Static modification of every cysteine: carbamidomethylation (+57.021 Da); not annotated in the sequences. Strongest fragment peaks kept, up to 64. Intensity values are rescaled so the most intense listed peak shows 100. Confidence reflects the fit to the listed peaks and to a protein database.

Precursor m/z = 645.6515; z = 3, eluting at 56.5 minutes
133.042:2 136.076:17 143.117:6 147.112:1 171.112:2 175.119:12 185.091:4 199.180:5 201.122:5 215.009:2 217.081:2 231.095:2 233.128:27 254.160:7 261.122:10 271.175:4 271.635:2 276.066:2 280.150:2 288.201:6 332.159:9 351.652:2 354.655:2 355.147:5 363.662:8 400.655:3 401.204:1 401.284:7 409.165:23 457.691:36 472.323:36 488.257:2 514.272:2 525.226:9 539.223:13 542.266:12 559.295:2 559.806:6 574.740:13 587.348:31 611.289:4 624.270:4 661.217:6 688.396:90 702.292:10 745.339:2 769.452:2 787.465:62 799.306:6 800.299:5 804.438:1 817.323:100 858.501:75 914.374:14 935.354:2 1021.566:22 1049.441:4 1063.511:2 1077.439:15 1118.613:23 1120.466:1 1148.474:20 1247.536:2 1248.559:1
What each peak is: 133.042 [immonium C(cam)], 136.076 [immonium Y], 143.117 [int AV-CO], 171.112 [int AV], 175.119 [y1], 185.091 [int PS], 201.122 [int VT], 217.081 [int TD], 233.128 [int PY-CO], 254.160 [b2], 261.122 [int PY], 271.175 [y2-NH3], 271.635 [b5^2], 276.066 [int CD], 288.201 [y2], 332.159 [int PYA], 351.652 [b6^2], 400.655 [b7-NH3^2], 401.204 [int TDAL], 401.284 [y3], 409.165 [b7^2], 457.691 [b8^2], 472.323 [y4], 514.272 [a5], 539.223 [b9^2], 542.266 [b5], 559.806 [y10^2], 574.740 [b10^2], 587.348 [y5], 624.270 [b11^2], 688.396 [y6], 702.292 [b6], 769.452 [y7-H2O], 787.465 [y7], 799.306 [b7-H2O], 800.299 [b7-NH3], 817.323 [b7], 858.501 [y8], 914.374 [b8], 1021.566 [y9], 1049.441 [a9], 1077.439 [b9], 1118.613 [y10], 1148.474 [b10], 1247.536 [b11]
Assignment: RPSSNCDPYAVTDALIR
ID confidence: very high, 99%
Next best: none close
Chemical formula: C81H131N25O28S
Precursor mass error: +0.5 ppm
Share of listed intensity explained: 93%
Cleavages seen: 13 of 16
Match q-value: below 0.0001
Taxon: Nasonia vitripennis

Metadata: The sample was obtained from Nasonia vitripennis. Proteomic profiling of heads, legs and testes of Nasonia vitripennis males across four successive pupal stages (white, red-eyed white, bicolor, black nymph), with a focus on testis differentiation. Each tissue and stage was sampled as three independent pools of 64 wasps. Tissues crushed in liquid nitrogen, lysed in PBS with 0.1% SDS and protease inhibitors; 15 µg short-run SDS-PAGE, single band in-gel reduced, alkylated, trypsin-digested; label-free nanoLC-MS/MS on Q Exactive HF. Proteins were digested with trypsin. Instrument: Q Exactive HF.